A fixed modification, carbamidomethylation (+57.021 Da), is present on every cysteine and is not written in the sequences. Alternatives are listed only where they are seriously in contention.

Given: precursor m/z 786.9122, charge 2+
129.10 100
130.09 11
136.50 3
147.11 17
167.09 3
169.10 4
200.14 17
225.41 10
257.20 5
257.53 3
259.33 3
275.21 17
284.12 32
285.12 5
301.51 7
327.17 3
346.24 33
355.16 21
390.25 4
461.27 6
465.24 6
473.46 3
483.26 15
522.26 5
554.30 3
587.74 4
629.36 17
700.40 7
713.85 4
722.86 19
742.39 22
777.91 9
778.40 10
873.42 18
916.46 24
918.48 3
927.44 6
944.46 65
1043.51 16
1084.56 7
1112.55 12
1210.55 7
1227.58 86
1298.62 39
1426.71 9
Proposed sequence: RLTGNAEMAPADAKK (0.99)
Mods: none | Theoretical neutral mass: 1571.8090 Da | Precursor error: +0.6 ppm | Intensity explained: 86% | Bond coverage: 7 of 14 | Source protein: Large ribosomal subunit protein bL35 (rpmI, A0ABY6I2H5) | Position in protein: 43-57
Assignments: y1 147.11, y2 275.21, y3 346.24, y4 461.27, y6 629.36, y7 700.40, b7 742.39, b8 873.42, b9 944.46, b11 1112.55, b12 1227.58, b13 1298.62, b14 1426.71, b14++ 713.85, y1-H2O 129.10, y1-NH3 130.09, y2-H2O 257.20, b9-NH3 927.44, b12-NH3 1210.55, a9 916.46, a11 1084.56, precursor-H2O++ 777.91, precursor-NH3++ 778.40, internal AP 169.10, internal AK 200.14, internal PAD 284.12, internal APAD 355.16, internal PADAK 483.26

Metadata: The analysed material came from Streptomyces peucetius subsp. caesius. Enzyme: trypsin. The instrument in this experiment was Q Exactive HF; ions were fragmented by HCD.